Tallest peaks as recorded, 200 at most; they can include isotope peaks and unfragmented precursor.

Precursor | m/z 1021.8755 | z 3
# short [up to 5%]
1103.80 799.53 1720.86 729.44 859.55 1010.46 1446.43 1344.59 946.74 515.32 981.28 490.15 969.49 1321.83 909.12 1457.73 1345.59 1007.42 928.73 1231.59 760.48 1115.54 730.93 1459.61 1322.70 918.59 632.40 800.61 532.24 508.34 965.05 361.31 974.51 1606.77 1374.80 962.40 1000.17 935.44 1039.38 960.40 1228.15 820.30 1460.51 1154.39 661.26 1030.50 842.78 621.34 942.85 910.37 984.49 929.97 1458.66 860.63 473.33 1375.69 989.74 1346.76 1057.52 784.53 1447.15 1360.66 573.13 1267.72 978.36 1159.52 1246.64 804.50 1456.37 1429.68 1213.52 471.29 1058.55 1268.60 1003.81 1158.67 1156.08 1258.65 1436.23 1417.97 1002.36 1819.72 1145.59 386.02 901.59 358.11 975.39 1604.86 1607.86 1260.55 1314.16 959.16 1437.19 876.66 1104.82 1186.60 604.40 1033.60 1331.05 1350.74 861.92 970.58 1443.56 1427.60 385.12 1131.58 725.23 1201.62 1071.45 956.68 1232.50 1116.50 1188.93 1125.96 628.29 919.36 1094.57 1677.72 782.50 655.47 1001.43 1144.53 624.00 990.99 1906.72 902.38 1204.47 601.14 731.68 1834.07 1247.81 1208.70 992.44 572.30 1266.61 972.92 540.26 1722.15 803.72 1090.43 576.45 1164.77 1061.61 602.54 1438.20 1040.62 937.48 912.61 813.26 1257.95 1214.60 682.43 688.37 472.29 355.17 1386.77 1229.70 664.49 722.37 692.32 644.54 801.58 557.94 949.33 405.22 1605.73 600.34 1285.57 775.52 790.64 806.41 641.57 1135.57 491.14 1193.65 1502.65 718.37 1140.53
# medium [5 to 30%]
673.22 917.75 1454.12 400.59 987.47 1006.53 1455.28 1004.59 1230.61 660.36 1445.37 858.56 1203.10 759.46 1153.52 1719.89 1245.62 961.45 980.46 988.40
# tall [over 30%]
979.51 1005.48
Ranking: {"(+229.16)-SSQQVVEQDNLFDVSTEEGPIK(+229.16)R": "almost certain, 99%"}
Chemical formula: C126[13C]8H217N33[15N]2O46 | Calculated mass: 3062.5926 Da | Precursor mass error: +3.9 ppm | Bonds covered: 12 of 22 | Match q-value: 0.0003 | Source protein: Protein RRP5 homolog (Pdcd11, Q6NS46) | Protein positions: 22-44 | Organism: Mus musculus | Observed mass: 3062.605 Da
Peak annotations: y10^2 or b10^2 at 673.22; y14^2 at 917.75; y5^2 at 400.59; b7 at 987.47; b9 at 1230.61; b4 at 660.36; b22^2 at 1445.37; b6 at 858.56; b5 at 759.46; y9 at 1245.62; b7 iso1 at 988.40; y17^2 at 1103.80; y5 at 799.53; b11^2 at 729.44; b6 iso1 at 859.55; b7-H2O at 969.49; b11 at 1457.73; y6 at 928.73; b9 iso1 at 1231.59; b5 iso1 at 760.48; b8 at 1115.54; y11 at 1459.61; y5 iso1 at 800.61; y12 at 1606.77; y11 iso1 at 1460.51; b4 iso1 at 661.26; b11 iso1 at 1458.66; y9 iso1 at 1246.64; y12 iso1 at 1607.86; b7-H2O iso1 at 970.58; b8 iso1 at 1116.50

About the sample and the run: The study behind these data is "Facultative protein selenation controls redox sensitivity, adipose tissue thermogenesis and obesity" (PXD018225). The sample was prepared from Mus musculus. Cleaved with trypsin. Instrument used: LTQ Orbitrap Velos. Fragmentation used: CID. Expect fragment mass errors of up to 0.5 m/z.